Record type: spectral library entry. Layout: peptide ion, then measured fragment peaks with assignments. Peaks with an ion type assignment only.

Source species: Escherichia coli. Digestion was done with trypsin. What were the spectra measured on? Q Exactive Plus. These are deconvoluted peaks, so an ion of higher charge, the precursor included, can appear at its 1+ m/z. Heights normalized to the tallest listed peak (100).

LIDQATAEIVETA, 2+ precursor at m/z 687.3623
102.0555	18	immonium E
173.0918	10	y2-H2O
191.1025	100	y2
199.1801	62	a2
213.0867	8	internal ET-H2O
227.1749	15	b2
229.1183	34	internal ID
231.0975	11	internal ET
302.1345	27	y3-H2O
315.1302	4	internal DQA
320.1490	6	y3
342.2025	9	b3
401.2041	9	y4-H2O
514.2892	4	y5-H2O
541.3004	8	b5
695.3671	4	b7-H2O
713.3754	9	b7
842.4235	72	b8
955.5066	55	b9
1054.5792	5	b10
Assignment confidence: 99%